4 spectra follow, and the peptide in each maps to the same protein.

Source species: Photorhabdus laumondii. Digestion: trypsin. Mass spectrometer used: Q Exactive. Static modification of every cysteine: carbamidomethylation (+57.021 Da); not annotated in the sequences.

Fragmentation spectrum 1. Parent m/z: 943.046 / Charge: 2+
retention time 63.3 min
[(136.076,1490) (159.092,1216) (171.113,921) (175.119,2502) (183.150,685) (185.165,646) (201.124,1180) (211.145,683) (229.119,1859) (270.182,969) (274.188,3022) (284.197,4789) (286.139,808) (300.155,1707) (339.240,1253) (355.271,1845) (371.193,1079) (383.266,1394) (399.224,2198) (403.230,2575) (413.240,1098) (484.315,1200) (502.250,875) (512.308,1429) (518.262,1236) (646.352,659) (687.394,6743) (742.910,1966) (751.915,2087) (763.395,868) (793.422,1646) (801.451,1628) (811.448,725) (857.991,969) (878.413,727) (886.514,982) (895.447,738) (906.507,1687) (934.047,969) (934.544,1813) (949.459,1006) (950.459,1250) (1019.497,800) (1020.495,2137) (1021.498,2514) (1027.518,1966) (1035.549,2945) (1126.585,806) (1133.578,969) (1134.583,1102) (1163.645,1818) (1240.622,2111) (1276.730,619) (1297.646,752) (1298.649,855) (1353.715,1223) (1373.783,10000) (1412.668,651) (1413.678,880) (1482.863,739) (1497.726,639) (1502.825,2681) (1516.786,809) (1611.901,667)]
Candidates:
1. LGLVEPLKELFKDEVR: 0.99
Identified fragments:
[(136.076,1490)(?) (159.092,1216)(?) (171.113,921)(b2) (175.119,2502)(y1) (183.150,685)(int PL-28) (185.165,646)(?) (201.124,1180)(int VE-28) (211.145,683)(int PL) (229.119,1859)(int VE) (270.182,969)(int GLV) (274.188,3022)(y2) (284.197,4789)(b3) (286.139,808)(?) (300.155,1707)(?) (339.240,1253)(int PLK) (355.271,1845)(a4) (371.193,1079)(?) (383.266,1394)(b4) (399.224,2198)(int GLVE) (403.230,2575)(y3) (413.240,1098)(?) (484.315,1200)(a5) (502.250,875)(?) (512.308,1429)(b5) (518.262,1236)(y4) (646.352,659)(y5) (687.394,6743)(y11^2) (742.910,1966)(y12-18^2) (751.915,2087)(y12^2) (763.395,868)(?) (793.422,1646)(y6) (801.451,1628)(y13^2) (811.448,725)(?) (857.991,969)(y14^2) (878.413,727)(?) (886.514,982)(?) (895.447,738)(?) (906.507,1687)(y7) (934.047,969)(parent-18^2) (934.544,1813)(parent-18^2 iso1) (949.459,1006)(?) (950.459,1250)(?) (1019.497,800)(?) (1020.495,2137)(?) (1021.498,2514)(?) (1027.518,1966)(?) (1035.549,2945)(y8) (1126.585,806)(?) (1133.578,969)(?) (1134.583,1102)(?) (1163.645,1818)(y9) (1240.622,2111)(?) (1276.730,619)(y10) (1297.646,752)(?) (1298.649,855)(?) (1353.715,1223)(?) (1373.783,10000)(y11) (1412.668,651)(?) (1413.678,880)(?) (1482.863,739)(b13) (1497.726,639)(?) (1502.825,2681)(y12) (1516.786,809)(?) (1611.901,667)(b14)]

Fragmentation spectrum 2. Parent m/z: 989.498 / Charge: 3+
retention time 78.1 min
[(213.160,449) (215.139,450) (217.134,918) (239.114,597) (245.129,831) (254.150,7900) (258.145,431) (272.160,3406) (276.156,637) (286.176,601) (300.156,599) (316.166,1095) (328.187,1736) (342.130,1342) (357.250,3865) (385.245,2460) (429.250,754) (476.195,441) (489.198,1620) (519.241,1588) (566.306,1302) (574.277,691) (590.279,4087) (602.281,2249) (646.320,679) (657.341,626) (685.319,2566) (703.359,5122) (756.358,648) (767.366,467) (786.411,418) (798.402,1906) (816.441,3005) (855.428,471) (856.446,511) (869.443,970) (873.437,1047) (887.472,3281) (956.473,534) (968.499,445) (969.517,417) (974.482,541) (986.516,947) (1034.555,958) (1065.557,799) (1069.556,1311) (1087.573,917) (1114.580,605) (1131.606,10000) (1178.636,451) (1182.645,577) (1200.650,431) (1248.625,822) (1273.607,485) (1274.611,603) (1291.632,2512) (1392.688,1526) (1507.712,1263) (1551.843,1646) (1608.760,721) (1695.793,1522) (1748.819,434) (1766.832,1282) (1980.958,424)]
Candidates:
1. VTAIPEDFITIASTDTCPFAIIANEEK: 0.99
Identified fragments:
[(213.160,449)(?) (215.139,450)(int IT) (217.134,918)(int PF-28) (239.114,597)(?) (245.129,831)(int PF) (254.150,7900)(b3-18) (258.145,431)(y2-18) (272.160,3406)(b3) (276.156,637)(y2) (286.176,601)(int TAI) (300.156,599)(?) (316.166,1095)(int PFA) (328.187,1736)(?) (342.130,1342)(int PED) (357.250,3865)(a4) (385.245,2460)(b4) (429.250,754)(int PFAI) (476.195,441)(int CPFA) (489.198,1620)(int PEDF) (519.241,1588)(y4) (566.306,1302)(y10^2) (574.277,691)(?) (590.279,4087)(y5) (602.281,2249)(int PEDFI) (646.320,679)(y11^2) (657.341,626)(?) (685.319,2566)(?) (703.359,5122)(y6) (756.358,648)(?) (767.366,467)(?) (786.411,418)(?) (798.402,1906)(?) (816.441,3005)(y7) (855.428,471)(b8-18) (856.446,511)(b8-18 iso1) (869.443,970)(?) (873.437,1047)(b8) (887.472,3281)(?) (956.473,534)(y26^3) (968.499,445)(?) (969.517,417)(?) (974.482,541)(?) (986.516,947)(b9) (1034.555,958)(y9) (1065.557,799)(?) (1069.556,1311)(b10-18) (1087.573,917)(b10) (1114.580,605)(y10-17) (1131.606,10000)(y10) (1178.636,451)(?) (1182.645,577)(b11-18) (1200.650,431)(b11) (1248.625,822)(?) (1273.607,485)(?) (1274.611,603)(y11-17) (1291.632,2512)(y11) (1392.688,1526)(y12) (1507.712,1263)(y13) (1551.843,1646)(?) (1608.760,721)(y14) (1695.793,1522)(y15) (1748.819,434)(y16-18) (1766.832,1282)(y16) (1980.958,424)(y18)]

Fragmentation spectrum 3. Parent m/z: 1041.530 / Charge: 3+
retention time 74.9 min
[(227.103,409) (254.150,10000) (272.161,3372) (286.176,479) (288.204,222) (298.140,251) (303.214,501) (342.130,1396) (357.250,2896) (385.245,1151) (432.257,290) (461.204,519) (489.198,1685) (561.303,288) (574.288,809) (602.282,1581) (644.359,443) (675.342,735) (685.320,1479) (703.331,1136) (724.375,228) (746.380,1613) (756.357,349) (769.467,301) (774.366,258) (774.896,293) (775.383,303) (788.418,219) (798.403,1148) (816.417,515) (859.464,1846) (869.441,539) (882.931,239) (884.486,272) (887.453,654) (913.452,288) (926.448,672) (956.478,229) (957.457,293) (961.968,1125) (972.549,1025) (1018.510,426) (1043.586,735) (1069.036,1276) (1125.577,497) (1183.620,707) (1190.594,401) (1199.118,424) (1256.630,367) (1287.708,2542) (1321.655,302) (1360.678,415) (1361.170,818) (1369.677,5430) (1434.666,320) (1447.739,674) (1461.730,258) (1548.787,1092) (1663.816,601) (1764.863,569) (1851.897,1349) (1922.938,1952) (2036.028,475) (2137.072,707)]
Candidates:
1. VTAIPEDFITIASTDTCPFAIIANEEKR: 0.99
Identified fragments:
[(227.103,409)(int PE) (254.150,10000)(b3-18) (272.161,3372)(b3) (286.176,479)(int TAI) (288.204,222)(?) (298.140,251)(?) (303.214,501)(y2) (342.130,1396)(int PED) (357.250,2896)(a4) (385.245,1151)(b4) (432.257,290)(y3) (461.204,519)(?) (489.198,1685)(int PEDF) (561.303,288)(y4) (574.288,809)(?) (602.282,1581)(int PEDFI) (644.359,443)(y11^2) (675.342,735)(y5) (685.320,1479)(?) (703.331,1136)(int PEDFIT) (724.375,228)(y12^2) (746.380,1613)(y6) (756.357,349)(?) (769.467,301)(?) (774.366,258)(?) (774.896,293)(y13^2) (775.383,303)(?) (788.418,219)(?) (798.403,1148)(?) (816.417,515)(?) (859.464,1846)(y7) (869.441,539)(?) (882.931,239)(y15^2) (884.486,272)(?) (887.453,654)(?) (913.452,288)(?) (926.448,672)(y16^2) (956.478,229)(?) (957.457,293)(?) (961.968,1125)(y17^2) (972.549,1025)(y8) (1018.510,426)(y18^2) (1043.586,735)(y9) (1069.036,1276)(y19^2) (1125.577,497)(y20^2) (1183.620,707)(?) (1190.594,401)(y21-17^2) (1199.118,424)(y21^2) (1256.630,367)(y22^2) (1287.708,2542)(y11) (1321.655,302)(?) (1360.678,415)(y24-18^2) (1361.170,818)(y24-17^2) (1369.677,5430)(y24^2) (1434.666,320)(?) (1447.739,674)(y12) (1461.730,258)(y26^2) (1548.787,1092)(y13) (1663.816,601)(y14) (1764.863,569)(y15) (1851.897,1349)(y16) (1922.938,1952)(y17) (2036.028,475)(y18) (2137.072,707)(y19)]

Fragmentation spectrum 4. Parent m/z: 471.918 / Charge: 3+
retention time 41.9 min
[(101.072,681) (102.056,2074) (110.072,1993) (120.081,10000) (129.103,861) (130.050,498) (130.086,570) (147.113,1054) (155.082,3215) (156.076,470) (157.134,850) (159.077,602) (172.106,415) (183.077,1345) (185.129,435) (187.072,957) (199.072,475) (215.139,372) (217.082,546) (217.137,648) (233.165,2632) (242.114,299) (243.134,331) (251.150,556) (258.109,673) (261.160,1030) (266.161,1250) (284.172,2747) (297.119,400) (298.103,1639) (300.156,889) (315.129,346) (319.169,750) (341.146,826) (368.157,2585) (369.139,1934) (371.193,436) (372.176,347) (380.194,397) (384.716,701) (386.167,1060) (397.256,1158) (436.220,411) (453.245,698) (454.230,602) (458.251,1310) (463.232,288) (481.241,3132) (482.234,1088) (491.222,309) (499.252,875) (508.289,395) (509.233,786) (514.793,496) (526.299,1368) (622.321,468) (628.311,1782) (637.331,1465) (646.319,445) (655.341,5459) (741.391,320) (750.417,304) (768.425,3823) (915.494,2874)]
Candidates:
1. QADAIFIEELHK: 0.99
Identified fragments:
[(101.072,681)(a1) (102.056,2074)(imm E) (110.072,1993)(imm H) (120.081,10000)(imm F) (129.103,861)(y1-18) (130.050,498)(?) (130.086,570)(y1-17) (147.113,1054)(y1) (155.082,3215)(?) (156.076,470)(?) (157.134,850)(int AI-28) (159.077,602)(int AD-28) (172.106,415)(a2) (183.077,1345)(b2-17) (185.129,435)(int AI) (187.072,957)(int AD) (199.072,475)(?) (215.139,372)(int IE-28) (217.082,546)(?) (217.137,648)(?) (233.165,2632)(int IF-28) (242.114,299)(?) (243.134,331)(int IE) (251.150,556)(int LH) (258.109,673)(int ADA) (261.160,1030)(int IF) (266.161,1250)(y2-18) (284.172,2747)(y2) (297.119,400)(b3-18) (298.103,1639)(b3-17) (300.156,889)(int DAI) (315.129,346)(b3) (319.169,750)(y5-18^2) (341.146,826)(?) (368.157,2585)(b4-18) (369.139,1934)(b4-17) (371.193,436)(int ADAI) (372.176,347)(int IEE) (380.194,397)(int ELH) (384.716,701)(y6^2) (386.167,1060)(b4) (397.256,1158)(y3) (436.220,411)(?) (453.245,698)(?) (454.230,602)(?) (458.251,1310)(y7^2) (463.232,288)(?) (481.241,3132)(b5-18) (482.234,1088)(?) (491.222,309)(?) (499.252,875)(b5) (508.289,395)(y4-18) (509.233,786)(int EELH) (514.793,496)(y8^2) (526.299,1368)(y4) (622.321,468)(?) (628.311,1782)(b6-18) (637.331,1465)(y5-18) (646.319,445)(b6) (655.341,5459)(y5) (741.391,320)(b7-18) (750.417,304)(y6-18) (768.425,3823)(y6) (915.494,2874)(y7)]

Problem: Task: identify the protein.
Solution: GMP synthase [glutamine-hydrolyzing] (guaA, Q7N3K4).

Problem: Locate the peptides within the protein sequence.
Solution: VTAIPEDFITIASTDTCPFAIIANEEK (147-173), VTAIPEDFITIASTDTCPFAIIANEEKR (147-174), LGLVEPLKELFKDEVR (370-385), QADAIFIEELHK (426-437).

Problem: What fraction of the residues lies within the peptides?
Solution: The covered part amounts to 56 of 525 residues (11%).